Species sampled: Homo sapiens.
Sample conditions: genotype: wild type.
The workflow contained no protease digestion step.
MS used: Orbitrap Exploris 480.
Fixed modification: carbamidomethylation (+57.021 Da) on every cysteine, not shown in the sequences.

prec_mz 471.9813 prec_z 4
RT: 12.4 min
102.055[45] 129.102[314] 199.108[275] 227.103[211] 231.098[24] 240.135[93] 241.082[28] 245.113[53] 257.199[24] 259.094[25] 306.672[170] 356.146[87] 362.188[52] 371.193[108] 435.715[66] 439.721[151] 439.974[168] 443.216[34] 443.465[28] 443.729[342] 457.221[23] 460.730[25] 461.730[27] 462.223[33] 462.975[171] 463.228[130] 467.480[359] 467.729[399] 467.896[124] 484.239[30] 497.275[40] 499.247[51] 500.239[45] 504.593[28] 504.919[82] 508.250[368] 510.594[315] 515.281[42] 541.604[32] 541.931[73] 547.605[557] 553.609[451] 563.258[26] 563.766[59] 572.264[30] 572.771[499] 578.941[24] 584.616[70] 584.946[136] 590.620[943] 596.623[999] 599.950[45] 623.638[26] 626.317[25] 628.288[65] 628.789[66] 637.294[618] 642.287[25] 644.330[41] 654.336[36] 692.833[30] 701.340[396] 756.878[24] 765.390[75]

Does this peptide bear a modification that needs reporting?
No reportable modification.

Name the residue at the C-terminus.
Glutamate, written E.

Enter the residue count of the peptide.
16 residues.

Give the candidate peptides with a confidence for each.
PEEKKEEEGSANRRPE (prob. 99%)

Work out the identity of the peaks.
596.623,y15³⁺
637.294,y11²⁺
547.605,b14³⁺
572.771,y10²⁺
553.609,y14³⁺
467.729,parent-NH3⁴⁺
701.340,y12²⁺
508.250,y9²⁺
467.480,parent-H2O⁴⁺
443.729,y8²⁺
510.594,y13³⁺
199.108,a2
227.103,b2
306.672,b5²⁺
467.896,y12³⁺
371.193,b6²⁺
356.146,b3
765.390,y13²⁺
628.789,y11-H2O²⁺ isotope
435.715,b7²⁺
628.288,y11-H2O²⁺
563.766,y10-H2O²⁺
245.113,y2
362.188,b6-H2O²⁺
499.247,y9-H2O²⁺
102.055,imm(E)
500.239,b8²⁺
515.281,EEKK internal
654.336,y5-NH3
484.239,b4
572.264,b10²⁺
692.833,y12-NH3²⁺
241.082,EE-H2O internal
563.258,b10-H2O²⁺
259.094,EE internal
756.878,y13-NH3²⁺
231.098,EE-CO internal
257.199,KK internal